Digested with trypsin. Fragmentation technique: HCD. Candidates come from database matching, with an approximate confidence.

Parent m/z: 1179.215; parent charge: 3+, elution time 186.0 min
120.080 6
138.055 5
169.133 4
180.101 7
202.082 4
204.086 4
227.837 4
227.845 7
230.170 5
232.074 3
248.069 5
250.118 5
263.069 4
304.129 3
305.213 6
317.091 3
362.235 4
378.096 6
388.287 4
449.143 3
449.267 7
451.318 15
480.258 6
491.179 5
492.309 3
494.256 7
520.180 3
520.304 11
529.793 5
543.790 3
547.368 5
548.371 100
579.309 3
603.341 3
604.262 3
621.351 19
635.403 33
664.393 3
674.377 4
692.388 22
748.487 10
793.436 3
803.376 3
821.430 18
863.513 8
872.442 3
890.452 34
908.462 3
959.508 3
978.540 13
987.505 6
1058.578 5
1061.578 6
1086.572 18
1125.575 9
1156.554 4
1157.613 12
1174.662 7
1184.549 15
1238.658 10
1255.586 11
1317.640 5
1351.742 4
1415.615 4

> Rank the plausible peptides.
[+304.2071]-GSATAES[+79.9663]PVAC[+57.0215]SNSC[+57.0215]SSFILM[+15.9949]DDLSPK[+304.2071] - confident

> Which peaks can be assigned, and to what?
120.080 (Imm-F); 202.082 (int SN); 232.074 (int AC[+57.0215]); 248.069 (int C[+57.0215]S); 263.069 (int M[+15.9949]D); 305.213 (whole tag); 362.235 (b1+); 378.096 (int M[+15.9949]DD); 449.143 (int C[+57.0215]SNS); 449.267 (b2+); 451.318 (y1+); 491.179 (int LM[+15.9949]DD); 492.309 (a3+); 520.304 (b3+); 548.371 (y2+); 603.341 (b4-H2O+); 621.351 (b4+); 635.403 (y3+); 664.393 (a5+); 674.377 (b5-H2O+); 692.388 (b5+); 748.487 (y4+); 793.436 (a6+); 821.430 (b6+); 863.513 (y5+); 890.452 (b7-H3PO4+); 978.540 (y6+); 987.505 (b8-H3PO4+); 1061.578 (y7-CH4SO+); 1086.572 (b9-H3PO4+); 1125.575 (y7+); 1156.554 (a9+); 1157.613 (b10-H3PO4+); 1174.662 (y8-CH4SO+); 1184.549 (b9+); 1238.658 (y8+); 1255.586 (b10+); 1317.640 (b11-H3PO4+); 1351.742 (y9+); 1415.615 (b11+)

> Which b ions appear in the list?
b1, b2, b3, b4, b5, b6, b9, b10 and b11.

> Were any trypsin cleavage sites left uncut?
No.

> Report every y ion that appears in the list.
y1, y2, y3, y4, y5, y6, y7, y8 and y9.

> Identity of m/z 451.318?
The ion observed at m/z 451.318 is y1+. It represents the last residue (K), charge 1+.